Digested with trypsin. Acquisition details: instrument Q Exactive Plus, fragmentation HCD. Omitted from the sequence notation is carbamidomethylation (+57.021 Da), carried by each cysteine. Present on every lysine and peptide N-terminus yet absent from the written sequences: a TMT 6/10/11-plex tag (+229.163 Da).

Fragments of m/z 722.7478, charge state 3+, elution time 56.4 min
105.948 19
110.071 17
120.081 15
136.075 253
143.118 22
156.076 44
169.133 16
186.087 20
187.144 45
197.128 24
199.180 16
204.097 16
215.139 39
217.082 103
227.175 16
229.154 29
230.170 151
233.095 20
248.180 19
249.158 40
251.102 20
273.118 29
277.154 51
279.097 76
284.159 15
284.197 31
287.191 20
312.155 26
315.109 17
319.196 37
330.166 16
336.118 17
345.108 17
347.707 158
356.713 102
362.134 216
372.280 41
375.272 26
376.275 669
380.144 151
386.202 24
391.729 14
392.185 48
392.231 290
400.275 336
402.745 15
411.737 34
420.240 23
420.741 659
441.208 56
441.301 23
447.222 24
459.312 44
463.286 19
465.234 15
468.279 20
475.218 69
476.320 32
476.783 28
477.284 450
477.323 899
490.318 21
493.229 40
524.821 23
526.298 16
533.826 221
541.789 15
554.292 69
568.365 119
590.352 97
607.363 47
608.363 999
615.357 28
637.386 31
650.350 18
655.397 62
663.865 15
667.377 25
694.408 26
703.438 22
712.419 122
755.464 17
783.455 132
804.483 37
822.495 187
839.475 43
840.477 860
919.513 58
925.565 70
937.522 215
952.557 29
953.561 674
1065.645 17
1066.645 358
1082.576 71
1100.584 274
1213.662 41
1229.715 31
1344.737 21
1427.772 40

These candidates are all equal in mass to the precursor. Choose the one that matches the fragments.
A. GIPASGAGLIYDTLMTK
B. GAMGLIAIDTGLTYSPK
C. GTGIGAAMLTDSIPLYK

A, namely GIPASGAGLIYDTLMTK.

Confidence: very strong, 99%
Identified fragments: {"608.363": "y3", "477.323": "y2", "840.477": "b8", "953.561": "b9", "376.275": "y1", "1066.645": "b10", "400.275": "b2", "1100.584": "y7", "136.075": "immonium Y", "362.134": "int. YDT-18", "937.522": "y6", "822.495": "y5", "230.170": "whole tag", "380.144": "int. YDT", "783.455": "b7", "712.419": "b6", "568.365": "b4", "217.082": "int. DT", "590.352": "y3-18", "279.097": "int. YD", "1082.576": "y7-18", "925.565": "a9", "655.397": "b5", "919.513": "y6-18", "441.208": "int. PASGAG", "277.154": "int. IY", "187.144": "int. TL-28", "459.312": "y2-18", "372.280": "a2", "1213.662": "y8", "1427.772": "b13-18", "249.158": "int. IY-28", "493.229": "int. IYDT", "215.139": "int. TL", "804.483": "y5-18", "637.386": "b5-18", "1229.715": "b11", "284.197": "int. GLI", "273.118": "int. SGAG", "694.408": "b6-18", "312.155": "int. DTL-18", "197.128": "int. TL-18", "703.438": "y4-18", "1344.737": "b12", "186.087": "int. GAG", "233.095": "int. MT", "251.102": "int. YD-28", "287.191": "b1", "755.464": "a7", "330.166": "int. DTL", "199.180": "int. LI-28", "227.175": "int. LI", "402.745": "y5-18^2", "541.789": "y7-18^2"}